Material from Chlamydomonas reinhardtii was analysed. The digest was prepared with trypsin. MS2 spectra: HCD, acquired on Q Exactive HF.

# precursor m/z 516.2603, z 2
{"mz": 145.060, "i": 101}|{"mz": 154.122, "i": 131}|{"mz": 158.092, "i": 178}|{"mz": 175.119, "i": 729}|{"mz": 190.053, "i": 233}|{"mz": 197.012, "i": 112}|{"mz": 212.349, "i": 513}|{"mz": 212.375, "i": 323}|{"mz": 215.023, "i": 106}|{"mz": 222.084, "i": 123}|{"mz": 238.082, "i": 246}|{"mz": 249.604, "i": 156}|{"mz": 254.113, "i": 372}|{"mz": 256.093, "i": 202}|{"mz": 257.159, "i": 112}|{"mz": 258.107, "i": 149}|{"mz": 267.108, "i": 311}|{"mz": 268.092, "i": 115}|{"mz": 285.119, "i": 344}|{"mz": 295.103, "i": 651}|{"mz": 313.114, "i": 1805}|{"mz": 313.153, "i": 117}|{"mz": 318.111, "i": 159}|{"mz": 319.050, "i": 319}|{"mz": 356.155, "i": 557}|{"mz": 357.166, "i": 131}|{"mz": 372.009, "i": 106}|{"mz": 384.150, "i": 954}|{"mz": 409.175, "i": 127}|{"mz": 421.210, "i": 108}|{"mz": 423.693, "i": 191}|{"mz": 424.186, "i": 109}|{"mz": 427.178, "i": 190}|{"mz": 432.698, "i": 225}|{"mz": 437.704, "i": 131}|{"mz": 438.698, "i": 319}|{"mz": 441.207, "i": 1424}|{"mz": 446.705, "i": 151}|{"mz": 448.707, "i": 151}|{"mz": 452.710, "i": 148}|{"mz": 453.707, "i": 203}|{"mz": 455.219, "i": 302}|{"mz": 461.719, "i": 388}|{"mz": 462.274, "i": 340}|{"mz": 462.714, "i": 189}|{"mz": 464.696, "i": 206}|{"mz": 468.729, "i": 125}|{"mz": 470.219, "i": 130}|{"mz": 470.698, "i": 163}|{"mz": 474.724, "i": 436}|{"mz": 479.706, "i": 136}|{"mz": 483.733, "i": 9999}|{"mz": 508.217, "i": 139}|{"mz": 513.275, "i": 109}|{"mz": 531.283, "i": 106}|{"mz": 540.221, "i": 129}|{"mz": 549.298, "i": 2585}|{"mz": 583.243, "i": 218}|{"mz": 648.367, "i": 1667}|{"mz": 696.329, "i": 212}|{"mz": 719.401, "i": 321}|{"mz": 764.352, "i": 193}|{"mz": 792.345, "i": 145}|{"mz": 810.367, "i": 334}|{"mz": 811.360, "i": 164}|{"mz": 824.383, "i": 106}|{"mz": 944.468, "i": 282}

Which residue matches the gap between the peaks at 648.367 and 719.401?
Here the gap is 71.034, a match for alanine (A) with its residue mass of 71.037.

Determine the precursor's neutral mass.
1030.506 Da. Working: subtract the proton mass 1.00728 from the m/z, then multiply by 2.

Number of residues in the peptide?
Residues: 11.

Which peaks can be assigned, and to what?
175.12 → y1 +R
549.30 → y5
648.37 → y6 +V
719.40 → y7 +A
256.09 → b3 +[Gln->pyro-Glu]-QGS
313.11 → b4 +G
384.15 → b5 +A
158.09 → y1-NH3
257.16 → y2-NH3
531.28 → y5-H2O
238.08 → b3-H2O
295.10 → b4-H2O
285.12 → a4
356.16 → a5

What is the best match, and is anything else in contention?
- [Gln->pyro-Glu]-QGSGAVSSTVR	99%